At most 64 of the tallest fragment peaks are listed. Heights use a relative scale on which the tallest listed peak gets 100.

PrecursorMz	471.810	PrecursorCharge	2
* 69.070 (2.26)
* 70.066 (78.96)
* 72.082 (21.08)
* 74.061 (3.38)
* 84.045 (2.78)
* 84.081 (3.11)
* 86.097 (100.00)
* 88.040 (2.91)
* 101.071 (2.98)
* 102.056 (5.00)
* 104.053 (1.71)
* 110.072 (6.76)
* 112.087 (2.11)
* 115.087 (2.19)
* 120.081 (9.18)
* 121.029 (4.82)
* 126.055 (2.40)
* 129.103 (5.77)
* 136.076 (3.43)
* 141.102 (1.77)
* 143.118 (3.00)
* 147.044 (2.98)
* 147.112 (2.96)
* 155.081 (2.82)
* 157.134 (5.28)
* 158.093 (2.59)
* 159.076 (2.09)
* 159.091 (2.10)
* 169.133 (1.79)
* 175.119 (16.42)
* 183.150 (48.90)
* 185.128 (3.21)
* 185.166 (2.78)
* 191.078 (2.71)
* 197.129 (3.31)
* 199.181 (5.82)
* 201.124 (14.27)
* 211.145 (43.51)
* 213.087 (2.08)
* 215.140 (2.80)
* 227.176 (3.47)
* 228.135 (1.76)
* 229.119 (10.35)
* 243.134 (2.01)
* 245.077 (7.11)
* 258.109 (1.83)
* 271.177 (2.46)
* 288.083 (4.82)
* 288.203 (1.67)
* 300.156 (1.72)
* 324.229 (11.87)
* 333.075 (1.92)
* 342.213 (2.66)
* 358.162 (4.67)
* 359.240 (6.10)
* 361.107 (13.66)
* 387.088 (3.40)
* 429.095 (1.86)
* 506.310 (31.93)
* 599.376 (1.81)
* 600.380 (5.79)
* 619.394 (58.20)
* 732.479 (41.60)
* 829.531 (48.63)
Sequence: IPLLFALR
Reliability: very strong, 99%
Theoretical neutral mass: 941.6062 Da
Intensity explained: 74%
Bond coverage: 7 of 7
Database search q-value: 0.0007
Order not fixed by the main ion series: none
Assignments: {"86.097": "immonium L/I", "70.066": "immonium P", "619.394": "y5+", "183.150": "a2+", "829.531": "y7+", "211.145": "b2+", "732.479": "y6+", "506.310": "y4+", "175.119": "y1+", "324.229": "b3+", "120.081": "immonium F", "359.240": "y3+", "199.181": "internal LL-CO", "157.134": "internal AL-CO", "227.176": "internal LL", "185.128": "internal AL", "342.213": "y3-NH3+", "158.093": "y1-NH3+", "271.177": "y2-NH3+", "112.087": "immonium R-NH3", "288.203": "y2+"}

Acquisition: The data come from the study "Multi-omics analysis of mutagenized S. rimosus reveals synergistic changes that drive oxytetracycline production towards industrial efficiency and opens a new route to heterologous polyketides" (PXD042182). The biological material was derived from Streptomyces rimosus subsp. rimosus. Conditions of this sample: material: cells. Proteins were subjected to digestion with trypsin. Source instrument: Q Exactive HF. Note that fragments of known charge are reported as if singly charged.